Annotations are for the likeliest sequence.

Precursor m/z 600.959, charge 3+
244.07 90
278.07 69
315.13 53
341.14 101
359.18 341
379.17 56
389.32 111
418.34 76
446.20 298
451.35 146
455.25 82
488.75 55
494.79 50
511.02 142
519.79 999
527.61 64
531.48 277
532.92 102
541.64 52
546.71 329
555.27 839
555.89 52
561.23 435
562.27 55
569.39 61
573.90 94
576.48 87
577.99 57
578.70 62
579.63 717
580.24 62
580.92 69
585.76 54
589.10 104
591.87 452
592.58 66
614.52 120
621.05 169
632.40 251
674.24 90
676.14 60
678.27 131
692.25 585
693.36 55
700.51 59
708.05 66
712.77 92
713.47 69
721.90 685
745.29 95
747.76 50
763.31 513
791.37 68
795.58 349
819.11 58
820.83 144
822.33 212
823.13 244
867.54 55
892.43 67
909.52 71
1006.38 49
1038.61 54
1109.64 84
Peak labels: [(359.18, "y3 +PDQ"), (446.20, "y4 +S"), (561.23, "y5 +D"), (692.25, "y6 +M"), (763.31, "y7 +A"), (1006.38, "y9 +NE"), (418.34, "b1 +(tmtpro)-I"), (531.48, "b2 +I"), (632.40, "b3 +T"), (795.58, "b4 +Y"), (909.52, "b5 +N"), (455.25, "b5++"), (1038.61, "b6 +E"), (519.79, "b6++"), (1109.64, "b7 +A"), (555.27, "b7++"), (621.05, "b8++ +M"), (678.27, "b9++ +D"), (721.90, "b10++ +S"), (244.07, "y2-H2O"), (341.14, "y3-H2O"), (674.24, "y6-H2O"), (745.29, "y7-H2O"), (614.52, "b3-H2O"), (511.02, "b6-H2O++"), (712.77, "b10-H2O++"), (819.11, "b12-H2O++"), (562.27, "y5 isotope"), (693.36, "y6 isotope")]
Likeliest peptide: (tmtpro)-IITYNEAMDSPDQ (very strong, 99%)
Modifications: a TMTpro tag on the N-terminus; Chemical formula: C71[13C]7H122N16[15N]2O28S; Share of listed intensity explained: 64%; Backbone bonds with an ion: 10 of 12; Protein match: FMR1-interacting protein NUFIP2 (NUFIP2, Q7Z417); Protein positions: 683-695; Species: Homo sapiens

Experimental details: Species of origin: Homo sapiens. Recorded for this sample: strain: HEK293T; material: cell lysate, soluble fraction after heating; treatment: thermal gradient 42-62 °C (PISA); fraction: 2. Cleaved with trypsin. MS/MS on Orbitrap Eclipse, fragmentation by CID. MS2 resolution: low (0.5 m/z tolerance).